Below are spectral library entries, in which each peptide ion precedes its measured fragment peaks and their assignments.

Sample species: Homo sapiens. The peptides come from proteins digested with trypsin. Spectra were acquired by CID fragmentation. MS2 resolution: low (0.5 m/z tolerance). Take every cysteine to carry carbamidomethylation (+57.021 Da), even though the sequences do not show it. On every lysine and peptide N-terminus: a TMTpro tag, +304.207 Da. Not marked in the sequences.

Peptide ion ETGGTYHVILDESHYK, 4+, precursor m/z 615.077
323.19	9	?
351.28	18	?
352.33	12	?
376.20	30	?
376.65	10	?
388.19	11	?
419.75	46	?
420.21	21	?
434.23	14	b(1)
451.28	100	y(1)
452.23	25	y(1) isotope
475.18	12	?
475.64	11	?
480.26	12	?
481.20	10	?
483.22	17	?
484.23	28	?
484.83	29	?
511.73	15	?
512.22	22	?
515.56	26	?
515.99	24	?
516.80	9	?
525.72	74	b(7) 2+
526.22	55	?
526.73	11	?
533.30	10	?
554.18	12	?
566.59	13	?
573.83	9	?
575.31	60	b(8) 2+
575.77	55	?
576.41	13	?
579.10	12	?
584.29	13	?
589.66	11	?
590.35	22	?
592.27	12	b(3)
593.49	16	?
593.93	16	?
594.51	15	?
595.51	14	?
597.29	37	?
598.30	32	?
598.84	25	?
599.49	10	?
600.31	14	?
603.31	18	?
603.71	15	?
606.09	48	?
606.68	27	?
608.16	9	?
608.71	10	?
631.77	32	b(9) 2+
632.24	20	?
632.77	10	?
654.82	79	y(8) 2+
655.33	63	?
655.80	28	?
660.62	12	?
669.53	15	?
675.59	9	?
677.35	13	?
688.35	11	b(10) 2+
688.81	18	?
695.36	10	?
696.75	9	?
704.35	61	y(9) 2+
704.91	66	?
705.37	20	?
732.36	10	?
736.49	10	?
737.34	9	?
744.24	13	?
745.84	51	?
746.35	53	b(11) 2+
746.82	26	?
750.36	31	b(5)
751.35	15	?
766.61	19	?
767.18	23	?
767.57	13	?
767.91	13	?
768.26	30	?
768.63	10	?
772.86	17	y(10) 2+
773.42	24	?
773.97	12	?
810.34	49	b(12) 2+
810.89	40	?
844.90	31	?
845.42	39	?
845.98	14	?
853.87	23	?
854.37	29	?
854.91	10	?
895.47	10	?
913.41	50	b(6)
913.86	9	?
914.39	28	?
Reliability: 99%

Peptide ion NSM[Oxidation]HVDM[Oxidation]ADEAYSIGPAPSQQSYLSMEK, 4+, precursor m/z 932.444
451.33	51	y(1)
452.26	8	y(1) isotope
562.39	14	y(2)-H2O
580.36	100	y(2)
581.28	21	y(2) isotope
711.44	40	y(3)
712.35	10	y(3) isotope
733.85	9	b(10) 2+
769.36	18	b(11) 2+
769.87	11	?
792.44	7	?
798.45	91	y(4)
799.40	29	y(4) isotope
801.36	29	?
801.87	18	?
802.39	9	?
804.42	9	?
850.84	32	b(12) 2+
851.33	28	?
851.90	21	?
856.40	16	?
877.33	9	?
884.83	8	?
885.39	39	?
885.86	34	?
886.38	14	?
887.41	7	?
890.44	8	?
893.82	8	?
894.39	20	b(13) 2+
894.89	22	?
899.51	8	?
900.43	9	?
902.43	17	?
905.89	10	?
910.98	10	?
911.51	39	y(5)
912.13	7	?
912.58	16	?
913.85	43	y(14) 2+
914.47	65	?
914.96	14	?
915.48	18	?
916.63	16	?
917.13	14	?
941.90	43	b(14)-H2O 2+
942.41	54	?
942.89	22	?
943.40	8	?
950.22	8	?
950.94	55	b(14) 2+
951.43	39	?
951.91	25	?
971.55	35	?
972.40	12	?
977.31	41	?
977.77	15	?
979.38	40	?
979.89	43	b(15) 2+
980.40	14	?
994.52	7	?
1000.32	31	?
1000.79	20	?
1001.25	8	?
1004.37	7	b(6)
1006.02	14	?
1006.36	22	?
1006.76	20	?
1014.50	7	y(16) 2+
1029.54	14	?
1030.48	10	?
1034.76	7	?
1038.10	11	?
1038.66	14	?
1043.70	10	?
1044.10	45	?
1044.57	51	?
1050.00	46	?
1050.47	26	?
1050.81	8	?
1055.49	7	?
1063.44	54	?
1063.96	62	b(17) 2+
1064.48	23	?
1064.93	9	?
1074.55	7	y(6)
1087.39	14	?
1092.96	48	?
1093.37	33	?
1093.84	19	?
1098.56	11	?
1161.63	7	y(7)
1229.58	7	?
1230.62	8	?
1283.59	7	?
1284.07	7	b(21) 2+
1319.66	8	b(9)-H2O
1376.62	12	?
1377.62	13	?
1602.84	7	?
Reliability: 99%

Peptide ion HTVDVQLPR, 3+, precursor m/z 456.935
207.13	10	?
207.63	3	?
221.64	4	?
235.13	12	?
249.15	4	?
250.17	3	?
263.17	14	?
272.18	15	y(2)
282.70	3	?
285.67	5	?
298.69	9	?
299.18	3	?
299.69	5	?
303.27	3	?
307.72	6	?
312.67	10	?
313.19	3	?
320.20	3	?
321.17	3	?
321.64	8	?
322.19	3	?
323.26	3	?
334.28	4	?
340.27	12	?
348.20	9	?
359.21	3	?
359.71	3	?
360.22	3	?
360.73	4	?
361.24	3	?
361.72	4	?
362.26	2	?
370.25	7	?
370.79	3	?
379.20	22	b(4) 2+
379.76	8	?
382.27	3	?
385.26	7	y(3)
395.72	3	?
396.23	2	?
402.18	6	?
402.71	9	?
403.31	7	?
412.26	2	?
414.69	5	?
415.25	3	?
419.74	3	?
423.18	9	?
424.17	3	?
426.44	3	?
427.23	2	?
428.72	6	?
429.25	4	?
435.27	6	?
435.81	4	?
436.52	6	?
439.23	6	?
439.85	2	?
440.23	3	?
440.69	3	?
441.02	4	?
441.43	3	?
442.23	17	b(1)
443.19	3	b(1) isotope
444.86	4	?
445.30	9	?
445.82	3	?
447.74	12	?
448.25	26	?
448.75	9	?
450.44	7	?
450.87	88	?
451.24	100	p-H2O 3+
451.74	4	?
452.25	10	?
483.72	3	?
491.37	10	?
492.72	6	?
513.30	16	y(4)
514.39	3	y(4) isotope
525.23	4	?
538.24	2	?
543.30	4	b(2)
549.33	3	?
564.43	6	?
565.41	5	?
566.37	26	?
577.29	4	?
578.34	3	?
579.35	3	?
612.38	11	y(5)
613.35	3	y(5) isotope
679.42	19	?
727.39	38	y(6)
728.38	15	y(6) isotope
751.39	5	?
803.48	4	?
804.44	8	?
805.38	3	?
826.42	3	y(7)
Reliability: 99%

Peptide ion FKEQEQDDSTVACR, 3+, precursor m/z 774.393
406.18	10	y(3)
434.26	15	?
452.24	8	b(1)
464.18	8	?
493.32	7	?
505.25	12	y(4)
507.24	11	?
533.28	22	?
546.19	7	?
560.31	8	?
571.27	12	?
577.38	8	?
578.33	16	?
582.33	11	?
583.37	32	?
584.18	10	?
613.62	9	?
635.91	27	b(5) 2+
636.41	11	?
639.51	7	?
646.38	23	?
659.48	12	?
661.23	10	?
672.39	8	?
674.35	10	?
685.31	11	?
693.36	75	y(6)
694.34	27	y(6) isotope
699.84	8	?
710.31	11	?
712.22	18	?
714.20	8	?
717.41	8	?
721.36	14	?
723.50	10	?
729.31	10	?
730.34	9	?
734.40	8	?
739.21	8	?
741.38	12	?
741.81	12	?
742.38	58	?
742.91	10	?
744.33	18	?
744.96	13	?
746.46	27	?
753.32	18	?
753.69	11	?
754.05	15	?
756.41	50	?
756.87	9	?
757.36	62	b(7) 2+
757.84	32	?
758.21	11	?
759.65	16	?
762.55	54	?
762.96	78	?
763.42	100	?
764.04	10	?
765.37	26	?
765.76	7	?
766.23	9	?
808.35	33	y(7)
809.31	10	y(7) isotope
814.40	12	?
814.98	32	b(8) 2+
815.40	21	?
900.03	15	?
923.46	11	y(8)
935.35	14	y(13) 2+
935.90	15	?
949.44	7	b(11)-H2O 2+
958.53	9	b(11) 2+
984.87	10	?
1008.97	8	?
1009.45	11	?
1046.44	20	?
1046.97	14	?
1051.42	19	y(9)
1052.40	12	y(9) isotope
1072.01	9	?
1073.99	10	b(13) 2+
1074.47	16	?
1074.96	26	?
1075.47	12	?
1080.41	23	?
1080.98	52	?
1081.48	57	?
1082.00	53	?
1082.48	50	?
1082.98	81	?
1083.53	91	?
1084.00	86	?
1084.48	46	?
1084.92	14	?
1097.45	9	?
1098.57	8	?
1180.46	12	y(10)
1392.71	14	?
1393.77	8	?
Reliability: 99%

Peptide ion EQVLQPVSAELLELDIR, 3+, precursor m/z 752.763
242.14	4	?
288.19	22	y(2)
331.27	5	?
387.75	8	b(4) 2+
403.24	17	y(3)
404.19	6	y(3) isotope
451.31	11	?
451.85	5	?
484.25	15	?
485.23	7	?
500.22	6	?
516.28	25	y(4)
517.34	6	y(4) isotope
549.84	8	?
550.41	10	?
560.33	3	?
562.24	10	b(2)
563.25	4	b(2) isotope
564.45	4	?
579.32	3	?
593.28	6	?
597.30	12	?
598.30	5	?
612.28	4	?
619.81	10	b(9)-H2O 2+
620.30	6	?
623.36	4	?
643.39	3	b(3)-H2O
645.40	50	y(5)
646.36	21	y(5) isotope
647.22	4	?
653.46	5	?
660.35	5	?
661.39	33	b(3)
662.33	13	b(3) isotope
663.21	5	?
677.92	32	y(12) 2+
678.40	34	?
679.01	10	?
692.35	4	?
693.35	19	b(10) 2+
693.89	12	?
694.40	7	?
708.52	4	?
709.35	7	?
710.46	8	?
711.37	4	?
717.32	10	?
718.24	4	?
721.34	8	?
725.32	4	?
726.52	7	?
731.43	4	?
733.30	8	?
735.36	52	?
736.38	24	?
737.24	4	?
740.37	4	?
740.90	4	?
741.33	4	?
741.89	10	y(13) 2+
742.42	4	?
743.83	4	?
744.31	11	?
758.38	3	y(6)
759.46	4	?
774.50	24	b(4)
775.46	10	b(4) isotope
806.45	16	b(12) 2+
806.97	31	?
807.46	8	?
839.41	10	?
839.98	3	?
840.42	3	?
870.89	11	b(13) 2+
871.43	29	?
871.96	8	?
872.45	7	?
901.55	4	?
902.53	100	b(5)
903.49	51	b(5) isotope
904.52	10	?
927.47	9	?
927.95	17	b(14) 2+
928.48	12	?
985.08	5	b(15) 2+
985.50	6	?
1000.54	10	y(8)
1001.59	6	y(8) isotope
1042.05	10	b(16) 2+
1042.64	8	?
1067.57	6	?
1068.59	5	?
1071.56	6	y(9)
1098.67	9	b(7)
1099.56	6	b(7) isotope
1158.64	8	y(10)
1159.65	8	?
1354.74	16	y(12)
1355.73	15	y(12) isotope
Reliability: 99%